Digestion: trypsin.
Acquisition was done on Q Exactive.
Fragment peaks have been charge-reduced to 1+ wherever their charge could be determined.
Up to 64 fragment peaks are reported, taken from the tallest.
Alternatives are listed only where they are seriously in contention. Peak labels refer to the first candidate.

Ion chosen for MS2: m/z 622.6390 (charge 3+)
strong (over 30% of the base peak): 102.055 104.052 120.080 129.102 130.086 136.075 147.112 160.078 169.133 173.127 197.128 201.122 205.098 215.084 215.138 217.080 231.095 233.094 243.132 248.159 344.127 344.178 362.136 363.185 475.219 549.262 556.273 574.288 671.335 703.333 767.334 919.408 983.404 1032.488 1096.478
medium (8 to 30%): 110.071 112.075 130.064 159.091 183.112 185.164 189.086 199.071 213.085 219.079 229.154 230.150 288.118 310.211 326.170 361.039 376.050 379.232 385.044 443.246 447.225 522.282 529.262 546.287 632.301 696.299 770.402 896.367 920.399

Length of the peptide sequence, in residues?
A total of 16 residues.

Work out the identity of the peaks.
m/z 147.112: y1+
m/z 248.159: y2+
m/z 363.185: y3+
m/z 549.262: y4+
m/z 696.299: y5+
m/z 767.334: y6+
m/z 896.367: y7+
m/z 983.404: y8+
m/z 1096.478: y9+
m/z 233.094: b2+
m/z 362.136: b3+
m/z 475.219: b4+
m/z 574.288: b5+
m/z 671.335: b6+
m/z 770.402: b7+
m/z 129.102: y1-H2O+
m/z 130.086: y1-NH3+
m/z 230.150: y2-H2O+
m/z 632.301: y5-CH4SO+
m/z 703.333: y6-CH4SO+
m/z 919.408: y8-CH4SO+
m/z 1032.488: y9-CH4SO+
m/z 215.084: b2-H2O+
m/z 344.127: b3-H2O+
m/z 556.273: b5-H2O+
m/z 205.098: a2+
m/z 447.225: a4+
m/z 169.133: internal VP-CO
m/z 173.127: internal LS-CO
m/z 183.112: internal LS-H2O
m/z 189.086: internal SE-CO
m/z 197.128: internal VP
m/z 199.071: internal SE-H2O
m/z 201.122: internal LS
m/z 213.085: internal TE-H2O
m/z 215.138: internal EL-CO
m/z 217.080: internal SE
m/z 219.079: internal AM[Oxidation]
m/z 231.095: internal TE
m/z 243.132: internal EL
m/z 288.118: internal SEA
m/z 310.211: internal LVP
m/z 326.170: internal TEL-H2O
m/z 344.178: internal TEL
m/z 443.246: internal TELV
m/z 102.055: immonium E
m/z 104.052: immonium M
m/z 159.091: immonium W

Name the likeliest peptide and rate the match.
MTELVPVLSEAM[Oxidation]WDTK 0.99

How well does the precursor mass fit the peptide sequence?
The m/z calculates to 622.6390, so the error is +0.1 ppm.